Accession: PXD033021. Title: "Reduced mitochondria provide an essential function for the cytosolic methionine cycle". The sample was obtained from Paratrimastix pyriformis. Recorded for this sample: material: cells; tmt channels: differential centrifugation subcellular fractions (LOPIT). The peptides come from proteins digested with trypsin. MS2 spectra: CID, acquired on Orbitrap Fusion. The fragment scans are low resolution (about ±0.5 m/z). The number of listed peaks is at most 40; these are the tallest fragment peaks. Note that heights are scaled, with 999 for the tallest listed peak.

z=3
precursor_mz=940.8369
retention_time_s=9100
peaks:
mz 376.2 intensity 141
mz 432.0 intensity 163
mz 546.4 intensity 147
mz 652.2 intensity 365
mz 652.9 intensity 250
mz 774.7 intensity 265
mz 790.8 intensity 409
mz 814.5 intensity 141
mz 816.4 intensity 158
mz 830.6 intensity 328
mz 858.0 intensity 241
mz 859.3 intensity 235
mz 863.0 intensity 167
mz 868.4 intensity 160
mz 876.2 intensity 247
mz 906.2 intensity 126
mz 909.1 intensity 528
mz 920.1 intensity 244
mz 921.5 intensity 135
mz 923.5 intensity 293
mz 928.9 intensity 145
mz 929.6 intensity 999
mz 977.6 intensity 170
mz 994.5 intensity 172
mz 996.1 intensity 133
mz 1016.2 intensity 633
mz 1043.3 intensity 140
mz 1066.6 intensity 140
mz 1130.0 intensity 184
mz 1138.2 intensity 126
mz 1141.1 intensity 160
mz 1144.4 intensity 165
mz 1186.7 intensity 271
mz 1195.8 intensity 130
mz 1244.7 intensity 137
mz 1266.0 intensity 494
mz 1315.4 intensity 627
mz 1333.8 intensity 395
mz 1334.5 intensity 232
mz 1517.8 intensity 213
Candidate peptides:
  [TMT6plex]-MAVEAVQSLDEDLREDMIGIK[TMT6plex] (fairly confident)
Modifications: a TMT 6/10/11-plex tag on the N-terminus and a TMT 6/10/11-plex tag on K21
Formula: C115[13C]8H208N28[15N]2O40S2
Backbone bonds with an ion: 7 of 20
Protein: T-complex protein 1 subunit eta (PAPYR_10108, A0ABQ8U6R9)
Location: 156-176
Neutral mass: 2819.489 Da
Residues the ladder does not order: M1-V6, Q7-D10, E11-D12, R14-D16, M17-I18, G19-I20
Annotation: 376.2: y1, 546.4: y3, 774.7: y11^2, 790.8: y5, 816.4: b13^2, 830.6: b6, 996.1: y15^2, 1016.2: b16^2, 1138.2: b18^2, 1517.8: b12